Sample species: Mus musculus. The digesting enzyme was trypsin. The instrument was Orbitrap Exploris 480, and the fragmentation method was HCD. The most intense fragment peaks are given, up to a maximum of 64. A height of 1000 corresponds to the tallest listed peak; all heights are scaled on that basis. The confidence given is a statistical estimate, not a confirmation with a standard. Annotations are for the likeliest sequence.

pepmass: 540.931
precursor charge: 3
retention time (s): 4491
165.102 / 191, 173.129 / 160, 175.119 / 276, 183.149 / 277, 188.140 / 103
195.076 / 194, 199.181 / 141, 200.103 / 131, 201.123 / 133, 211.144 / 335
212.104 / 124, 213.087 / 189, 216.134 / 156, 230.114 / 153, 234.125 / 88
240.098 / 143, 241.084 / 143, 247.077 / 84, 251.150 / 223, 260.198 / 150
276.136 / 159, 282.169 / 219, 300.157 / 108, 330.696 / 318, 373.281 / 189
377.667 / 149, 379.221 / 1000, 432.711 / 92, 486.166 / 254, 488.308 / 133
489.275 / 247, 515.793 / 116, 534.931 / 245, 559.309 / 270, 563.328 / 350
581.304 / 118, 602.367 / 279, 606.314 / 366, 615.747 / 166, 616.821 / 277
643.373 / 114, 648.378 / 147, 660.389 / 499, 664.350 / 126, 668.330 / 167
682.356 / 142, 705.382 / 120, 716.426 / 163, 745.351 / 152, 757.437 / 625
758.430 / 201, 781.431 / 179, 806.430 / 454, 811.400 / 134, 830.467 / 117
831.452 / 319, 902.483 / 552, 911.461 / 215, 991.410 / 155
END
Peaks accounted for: 230.11 (a2), 240.10 (b2-H2O), 241.08 (b2-NH3), 260.20 (y2), 373.28 (y3), 486.17 (b4-H2O), 488.31 (y4), 515.79 (y9^2+), 534.93 (parent-H2O^3+), 559.31 (y10^2+), 615.75 (b11-H2O^2+), 616.82 (y11^2+), 716.43 (y6), 831.45 (y7), 902.48 (y8)
Leading candidate: QEMDSKADDLDLLK - very high
PTMs: none | Molecular formula: C67H113N17O27S | Share of listed intensity explained: 25% | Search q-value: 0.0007 | Precursor neutral mass: 1619.771 Da | Termini: one end was not made by the enzyme | Residues whose order the peaks leave open: Q1-M3, D9-L10, L13-K14